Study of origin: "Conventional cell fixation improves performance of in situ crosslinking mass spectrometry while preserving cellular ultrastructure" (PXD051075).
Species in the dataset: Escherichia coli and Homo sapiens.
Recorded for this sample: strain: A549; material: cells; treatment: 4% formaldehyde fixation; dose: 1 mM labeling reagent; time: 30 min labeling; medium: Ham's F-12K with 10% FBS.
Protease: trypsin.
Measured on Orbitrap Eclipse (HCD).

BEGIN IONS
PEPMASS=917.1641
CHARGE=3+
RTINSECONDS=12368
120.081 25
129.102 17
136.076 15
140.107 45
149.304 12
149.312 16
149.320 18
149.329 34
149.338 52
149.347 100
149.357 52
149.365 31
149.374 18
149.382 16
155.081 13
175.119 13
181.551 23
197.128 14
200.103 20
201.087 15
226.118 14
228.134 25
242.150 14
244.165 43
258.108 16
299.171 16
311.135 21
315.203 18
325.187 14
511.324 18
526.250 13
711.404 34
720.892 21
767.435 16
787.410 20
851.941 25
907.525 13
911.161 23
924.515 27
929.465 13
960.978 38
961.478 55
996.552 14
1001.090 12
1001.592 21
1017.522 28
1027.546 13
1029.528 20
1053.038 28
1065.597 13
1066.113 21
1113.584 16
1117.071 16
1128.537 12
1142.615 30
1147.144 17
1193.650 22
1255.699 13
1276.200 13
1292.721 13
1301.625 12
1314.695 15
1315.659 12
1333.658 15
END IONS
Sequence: QAQEYEALLNIK(prop)VKLEAEIATYR - 30%
Measured neutral mass: 2748.470 Da
Interpreted peaks: 175.12 y1 +R; 1193.65 y10; 1292.72 y11 +V; 1001.09 y17(2+); 1147.14 y19(2+) +YE; 200.10 b2 +QA; 311.14 b3-17; 911.16 precursor-18(3+); 136.08 immonium Y; 1001.59 y17(2+) 13C